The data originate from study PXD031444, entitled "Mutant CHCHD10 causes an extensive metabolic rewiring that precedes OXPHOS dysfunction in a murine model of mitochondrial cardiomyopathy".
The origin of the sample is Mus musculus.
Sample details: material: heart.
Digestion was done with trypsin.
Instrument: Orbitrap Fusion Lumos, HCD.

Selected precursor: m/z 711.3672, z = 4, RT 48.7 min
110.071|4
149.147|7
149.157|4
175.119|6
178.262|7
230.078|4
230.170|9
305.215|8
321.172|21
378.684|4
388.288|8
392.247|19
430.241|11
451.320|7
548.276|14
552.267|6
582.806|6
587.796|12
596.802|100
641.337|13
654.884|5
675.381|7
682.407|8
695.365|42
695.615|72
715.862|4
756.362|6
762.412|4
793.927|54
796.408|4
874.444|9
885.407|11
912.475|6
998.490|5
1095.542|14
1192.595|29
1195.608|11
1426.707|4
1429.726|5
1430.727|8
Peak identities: y1 +R at 175.119, y4 +PSA at 430.241, b1 +[+304.2071]-S at 392.247, b3 +PW at 675.381, b4 +S at 762.412, b6++ +NK[+304.2071] at 654.884, b8++ +YD at 793.927, y7-CH4SO at 641.337, y8-CH4SO at 756.362, y9-CH4SO at 885.407, y10-CH4SO at 998.490, y11-CH4SO at 1095.542, y12-CH4SO at 1192.595, precursor-CH4SO++++ at 695.365, tag ion at 305.215, precursor-CH4SO++++ M+1 at 695.615
Peptide matches:
  [+304.2071]-SPWSNK[+304.2071]YDPPLEDGAM[+15.9949]PSAR (90%)
PTMs: a TMTpro tag on the N-terminus, a TMTpro tag on K6 and oxidation on M16
Explained intensity: 53%
Backbone bonds with an ion: 7 of 19
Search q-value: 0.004
Observed mass: 2841.440 Da
Order not fixed by the main ion series: P2-W3, N5-K6, Y7-D8, P9-M16, P17-A19